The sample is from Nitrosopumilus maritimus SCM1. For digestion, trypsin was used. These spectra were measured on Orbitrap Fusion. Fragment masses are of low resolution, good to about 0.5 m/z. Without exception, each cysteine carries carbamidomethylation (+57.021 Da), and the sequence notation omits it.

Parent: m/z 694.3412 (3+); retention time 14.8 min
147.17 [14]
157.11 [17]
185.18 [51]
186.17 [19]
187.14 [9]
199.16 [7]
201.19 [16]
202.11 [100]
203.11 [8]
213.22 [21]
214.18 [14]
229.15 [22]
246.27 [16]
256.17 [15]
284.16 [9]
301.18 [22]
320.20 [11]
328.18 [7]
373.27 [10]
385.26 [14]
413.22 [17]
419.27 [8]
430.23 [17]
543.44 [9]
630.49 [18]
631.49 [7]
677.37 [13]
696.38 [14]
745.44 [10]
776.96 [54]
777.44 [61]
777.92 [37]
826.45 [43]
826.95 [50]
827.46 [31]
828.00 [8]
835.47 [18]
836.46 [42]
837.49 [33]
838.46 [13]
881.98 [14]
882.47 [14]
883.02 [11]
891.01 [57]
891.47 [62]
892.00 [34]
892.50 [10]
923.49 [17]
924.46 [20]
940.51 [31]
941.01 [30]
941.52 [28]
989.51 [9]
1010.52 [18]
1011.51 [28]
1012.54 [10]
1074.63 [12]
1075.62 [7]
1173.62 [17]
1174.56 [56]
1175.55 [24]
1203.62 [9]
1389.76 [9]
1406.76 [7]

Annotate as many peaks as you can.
{"y1": 147.17, "b2-NH3": 185.18, "b2": 202.11, "y2-NH3": 229.15, "y2": 246.27, "b3-NH3": 284.16, "b3": 301.18, "y7++": 373.27, "b4-NH3": 413.22, "b4": 430.23, "y5": 543.44, "y6": 630.49, "y6 M+1": 631.49, "y7": 745.44, "y14++": 776.96, "y15++": 826.45, "y16-H2O++": 881.98, "y16++": 891.01, "y17++": 940.51, "y10": 1074.63, "y10 M+1": 1075.62, "y11": 1203.62, "y13": 1389.76}

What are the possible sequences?
SNVEVYGEESNKDSPSIVK - 99%

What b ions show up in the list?
b2, b3 and b4.

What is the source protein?
Signal recognition particle 54 kDa protein (srp54, A9A214), residues 153 to 171.

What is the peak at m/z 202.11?
For m/z 202.11, the assignment is b2: the first 2 residues (SN), charge 1+.

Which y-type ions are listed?
y1, y2, y5, y6, y7, y10, y11, y13, y14, y15, y16 and y17.